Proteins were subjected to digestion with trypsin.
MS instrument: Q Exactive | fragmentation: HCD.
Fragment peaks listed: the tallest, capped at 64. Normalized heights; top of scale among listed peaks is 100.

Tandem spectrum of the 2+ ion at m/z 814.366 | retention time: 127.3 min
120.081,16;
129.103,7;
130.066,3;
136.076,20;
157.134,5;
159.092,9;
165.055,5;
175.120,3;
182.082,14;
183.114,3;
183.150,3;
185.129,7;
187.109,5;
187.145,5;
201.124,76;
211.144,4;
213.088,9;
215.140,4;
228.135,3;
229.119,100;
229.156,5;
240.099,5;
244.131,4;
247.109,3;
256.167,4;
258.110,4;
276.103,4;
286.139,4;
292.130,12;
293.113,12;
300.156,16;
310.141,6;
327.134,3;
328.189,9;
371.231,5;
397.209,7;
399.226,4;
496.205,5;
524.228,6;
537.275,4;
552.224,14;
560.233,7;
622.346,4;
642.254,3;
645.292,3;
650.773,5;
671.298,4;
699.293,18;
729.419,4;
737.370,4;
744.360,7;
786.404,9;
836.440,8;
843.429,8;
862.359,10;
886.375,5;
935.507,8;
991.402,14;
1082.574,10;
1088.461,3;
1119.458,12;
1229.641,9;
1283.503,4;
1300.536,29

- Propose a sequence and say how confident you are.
  DLVPDMAHFYEQY
Chance of being right: 99%

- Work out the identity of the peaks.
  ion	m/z
y1	182.082
y2	310.141
y6	886.375
y8	1088.461
y10	1300.536
y10 2+	650.773
b2	229.119
b3	328.189
y2-H2O	292.130
y2-NH3	293.113
y10-NH3	1283.503
y10-NH3 2+	642.254
a2	201.124
internal-PD	213.088
internal-EQ-H2O	240.099
internal-EQ	258.110
internal-PDMAH	552.224
internal-PDMAHF	699.293
imm F	120.081
imm Y	136.076

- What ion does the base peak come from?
  You are looking at b2 at m/z 229.119, which corresponds to the first 2 residues (DL), charge 1+.

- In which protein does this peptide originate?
  Succinate dehydrogenase [ubiquinone] iron-sulfur subunit, mitochondrial (NEMVEDRAFT_v1g181975, A7RU24), residues 139 to 151.

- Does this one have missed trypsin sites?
  None present.

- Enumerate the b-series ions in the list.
  b2 and b3.